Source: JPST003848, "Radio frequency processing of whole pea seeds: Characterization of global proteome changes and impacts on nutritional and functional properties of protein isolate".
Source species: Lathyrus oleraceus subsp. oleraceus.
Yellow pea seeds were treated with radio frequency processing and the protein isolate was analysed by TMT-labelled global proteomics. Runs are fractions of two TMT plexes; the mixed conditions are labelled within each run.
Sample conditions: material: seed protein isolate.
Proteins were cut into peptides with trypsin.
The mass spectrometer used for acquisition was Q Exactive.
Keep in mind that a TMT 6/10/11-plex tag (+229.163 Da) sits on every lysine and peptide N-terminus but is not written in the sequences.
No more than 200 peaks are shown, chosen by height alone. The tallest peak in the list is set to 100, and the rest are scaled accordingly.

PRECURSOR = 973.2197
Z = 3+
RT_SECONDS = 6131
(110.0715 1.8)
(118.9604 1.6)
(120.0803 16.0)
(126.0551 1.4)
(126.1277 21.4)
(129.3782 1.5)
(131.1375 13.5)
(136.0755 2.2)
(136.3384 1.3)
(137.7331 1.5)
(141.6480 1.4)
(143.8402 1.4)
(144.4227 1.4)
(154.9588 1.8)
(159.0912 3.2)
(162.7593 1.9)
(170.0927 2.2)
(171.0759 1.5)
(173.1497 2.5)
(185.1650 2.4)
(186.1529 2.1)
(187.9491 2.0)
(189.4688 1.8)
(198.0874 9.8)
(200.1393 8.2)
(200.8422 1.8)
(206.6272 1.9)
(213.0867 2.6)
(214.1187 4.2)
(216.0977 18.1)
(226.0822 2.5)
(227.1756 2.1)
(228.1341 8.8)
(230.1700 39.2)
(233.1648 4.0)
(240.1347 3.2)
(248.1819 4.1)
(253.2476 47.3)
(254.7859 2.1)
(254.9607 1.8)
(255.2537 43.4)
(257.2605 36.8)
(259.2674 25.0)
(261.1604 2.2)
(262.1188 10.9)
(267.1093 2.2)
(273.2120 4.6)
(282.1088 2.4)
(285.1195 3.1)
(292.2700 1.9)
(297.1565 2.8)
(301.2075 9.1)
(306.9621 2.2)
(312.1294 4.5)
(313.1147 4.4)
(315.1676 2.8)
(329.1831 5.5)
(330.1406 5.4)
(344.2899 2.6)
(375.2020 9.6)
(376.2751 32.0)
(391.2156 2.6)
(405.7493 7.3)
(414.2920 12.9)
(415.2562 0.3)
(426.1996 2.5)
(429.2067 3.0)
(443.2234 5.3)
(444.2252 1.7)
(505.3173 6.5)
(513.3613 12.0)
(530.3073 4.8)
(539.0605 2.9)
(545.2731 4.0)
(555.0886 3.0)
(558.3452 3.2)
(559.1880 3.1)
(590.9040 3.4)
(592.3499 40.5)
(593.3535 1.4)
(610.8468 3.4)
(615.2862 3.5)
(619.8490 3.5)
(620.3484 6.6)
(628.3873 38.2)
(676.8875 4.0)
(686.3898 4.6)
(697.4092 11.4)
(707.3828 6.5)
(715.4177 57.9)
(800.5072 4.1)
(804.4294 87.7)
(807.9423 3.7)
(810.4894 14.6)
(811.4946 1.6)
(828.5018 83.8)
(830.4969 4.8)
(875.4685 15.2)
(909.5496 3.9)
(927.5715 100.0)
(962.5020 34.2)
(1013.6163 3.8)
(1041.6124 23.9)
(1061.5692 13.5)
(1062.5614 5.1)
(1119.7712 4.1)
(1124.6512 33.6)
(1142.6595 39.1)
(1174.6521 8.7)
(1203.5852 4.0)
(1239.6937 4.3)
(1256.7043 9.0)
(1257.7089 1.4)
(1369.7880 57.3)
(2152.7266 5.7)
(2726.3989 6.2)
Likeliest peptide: ALVDSLVNTNLFNILVSAPDSEK 0.99
PTMs: only the fixed ones | Theoretical neutral mass: 2916.6214 Da | Intensity explained: 75% | Backbone bonds with an ion: 20 of 22 | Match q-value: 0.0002 | Protein: Survival protein SurE-like phosphatase/nucleotidase domain-containing protein (KIW84_046437, A0A9D4XRL4) | Position in protein: 28-50 | Taxon: Pisum sativum
Assignments: 120.0803 [F immonium]; 126.1277 [tag reporter]; 131.1375 [tag reporter]; 198.0874 [internal NT-H2O]; 200.1393 [internal NL-CO]; 213.0867 [internal PD]; 214.1187 [internal VN]; 216.0977 [internal NT]; 227.1756 [internal IL]; 228.1341 [internal NL]; 230.1700 [cleaved tag]; 233.1648 [internal LF-CO]; 261.1604 [internal LF]; 262.1188 [internal FN]; 273.2120 [a1]; 297.1565 [internal VNT-H2O]; 301.2075 [b1]; 312.1294 [internal NTN-H2O]; 315.1676 [internal VNT]; 329.1831 [internal TNL]; 330.1406 [internal NTN]; 375.2020 [internal NLF]; 376.2751 [y1]; 414.2920 [b2]; 429.2067 [internal VNTN]; 443.2234 [internal NTNL]; 444.2252 [internal NTNL isotope]; 505.3173 [y2]; 513.3613 [b3]; 592.3499 [y3]; 593.3535 [y3 isotope]; 628.3873 [b4]; 697.4092 [b5-H2O]; 707.3828 [y4]; 715.4177 [b5]; 800.5072 [a6]; 804.4294 [y5]; 810.4894 [b6-H2O]; 811.4946 [b6-H2O isotope]; 828.5018 [b6]; 875.4685 [y6]; 927.5715 [b7]; 962.5020 [y7]; 1013.6163 [a8]; 1041.6124 [b8]; 1061.5692 [y8]; 1124.6512 [b9-H2O]; 1142.6595 [b9]; 1174.6521 [y9]; 1256.7043 [b10]; 1257.7089 [b10 isotope]; 1369.7880 [b11]